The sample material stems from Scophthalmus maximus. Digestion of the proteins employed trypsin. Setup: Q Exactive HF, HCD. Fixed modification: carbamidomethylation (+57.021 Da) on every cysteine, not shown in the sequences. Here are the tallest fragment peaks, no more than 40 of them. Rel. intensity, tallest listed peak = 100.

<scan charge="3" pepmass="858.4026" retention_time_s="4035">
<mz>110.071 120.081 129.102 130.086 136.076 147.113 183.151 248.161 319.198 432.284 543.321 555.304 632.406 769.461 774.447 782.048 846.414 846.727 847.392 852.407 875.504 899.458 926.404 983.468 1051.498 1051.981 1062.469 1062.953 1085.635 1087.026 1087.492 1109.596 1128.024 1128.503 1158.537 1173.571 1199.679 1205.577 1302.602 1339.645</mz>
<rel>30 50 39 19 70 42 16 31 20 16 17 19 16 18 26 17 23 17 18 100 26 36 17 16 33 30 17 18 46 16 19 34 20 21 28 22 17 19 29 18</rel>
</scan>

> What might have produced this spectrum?
ETGLAHLCEFIEDCEHTVLATK (0.99)

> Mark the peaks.
110.071 immonium H, 120.081 immonium F, 129.102 y1-H2O, 130.086 y1-NH3, 147.113 y1, 248.161 y2, 319.198 y3, 432.284 y4, 632.406 y6, 769.461 y7, 846.414 y14 2+, 852.407 p-H2O 3+, 926.404 y15 2+, 1051.498 y17 2+, 1062.469 b18-H2O 2+, 1087.026 y18 2+, 1128.024 b19 2+, 1158.537 b10, 1173.571 y10, 1302.602 y11

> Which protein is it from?
Coatomer subunit gamma (F2P81_018840, A0A6A4SBD2), residues 480 to 501 (shared; other genes: 1).

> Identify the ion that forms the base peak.
The ion p-H2O 3+ gives the peak at m/z 852.407; it corresponds to the whole peptide after loss of water.

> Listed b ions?
b10 and b19.